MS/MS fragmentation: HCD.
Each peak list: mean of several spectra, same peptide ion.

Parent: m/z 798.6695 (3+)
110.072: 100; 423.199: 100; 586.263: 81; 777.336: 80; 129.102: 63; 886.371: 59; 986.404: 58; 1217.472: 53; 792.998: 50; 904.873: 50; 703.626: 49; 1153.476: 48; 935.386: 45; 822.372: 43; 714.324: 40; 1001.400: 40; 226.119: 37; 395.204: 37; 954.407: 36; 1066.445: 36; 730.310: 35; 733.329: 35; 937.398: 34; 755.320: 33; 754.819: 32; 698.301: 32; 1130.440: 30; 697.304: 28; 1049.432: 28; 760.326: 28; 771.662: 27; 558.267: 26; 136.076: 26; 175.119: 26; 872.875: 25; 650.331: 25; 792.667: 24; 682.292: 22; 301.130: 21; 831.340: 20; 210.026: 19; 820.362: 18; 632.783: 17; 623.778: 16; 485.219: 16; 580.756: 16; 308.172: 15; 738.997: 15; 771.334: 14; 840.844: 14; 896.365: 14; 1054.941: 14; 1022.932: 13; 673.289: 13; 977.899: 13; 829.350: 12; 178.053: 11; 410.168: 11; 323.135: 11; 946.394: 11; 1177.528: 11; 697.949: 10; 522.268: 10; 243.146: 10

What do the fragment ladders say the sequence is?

In neutral form, the 3+ precursor at m/z 798.6695 has a mass of 2392.987 Da.

With water plus a proton (19.018) as the starting point, the y ladder from the C-terminus reads:
y1 175.119: +156.101 = R
y3 485.219: +310.100 = a gap that fits M(+15.99) + Y (order open)
y5 714.324: +229.105 = a gap that fits Q + T (order open)
y6 829.350: +115.026 = D
y7 886.371: +57.021 = G
y8 1001.400: +115.029 = D
y9 1130.440: +129.040 = E
y10 1217.472: +87.032 = S
The gap from the last y ion to the whole peptide (MH+) is 1176.52, which corresponds to unidentified residues

b series (read from the N-terminus; start 1.007, a proton):
b? 423.199: +422.192 = unidentified residues
b? 586.263: +163.064 = Y
b? 733.329: +147.066 = F
b? 820.362: +87.033 = S
b? 935.386: +115.024 = D
b? 1049.432: +114.046 = N
b? 1177.528: +128.096 = K

So far the sequence reads <gap 422.192>YFSDNKSEDGD<gap 229.105><gap 310.100>R, with masses in place of the unread parts.

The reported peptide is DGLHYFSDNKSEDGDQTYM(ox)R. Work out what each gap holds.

DGLH weighs 422.191, for the gap of 422.192.
QT weighs 229.106, for the gap of 229.105.
YM(ox) weighs 310.099, for the gap of 310.100.
The whole peptide comes to 2392.987 Da, against 2392.987 measured.

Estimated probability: 99%
Identified fragments: 110.072 Imm-H, 136.076 Imm-Y, 175.119 y1, 243.146 internal NK, 301.130 internal HY, 308.172 internal GLH, 395.204 a4, 423.199 b4, 485.219 y3, 522.268 y4-CH4SO, 558.267 a5, 580.756 b10-NH3(2+), 586.263 b5, 623.778 b11-H2O(2+), 632.783 b11(2+), 650.331 y5-CH4SO, 673.289 y11(2+), 697.304 b12(2+), 698.301 y12-CH4SO(2+), 703.626 y17(3+), 714.324 y5, 730.310 y12(2+), 733.329 b6, 754.819 b13(2+), 755.320 b13(2+) iso1, 760.326 y19(3+), 777.336 precursor-CH4SO(3+), 792.667 precursor-H2O(3+), 792.998 precursor-NH3(3+), 820.362 b7, 822.372 y7-CH4SO, 829.350 y6, 831.340 y14(2+), 840.844 b15(2+), 886.371 y7, 896.365 b16-NH3(2+), 904.873 b16(2+), 935.386 b8, 937.398 y8-CH4SO, 946.394 b17-H2O(2+), 954.407 y16-CH4SO(2+), 977.899 y16-NH3(2+), 986.404 y16(2+), 1001.400 y8, 1022.932 y17-CH4SO(2+), 1049.432 b9, 1054.941 y17(2+), 1066.445 y9-CH4SO, 1130.440 y9, 1153.476 y10-CH4SO, 1177.528 b10, 1217.472 y10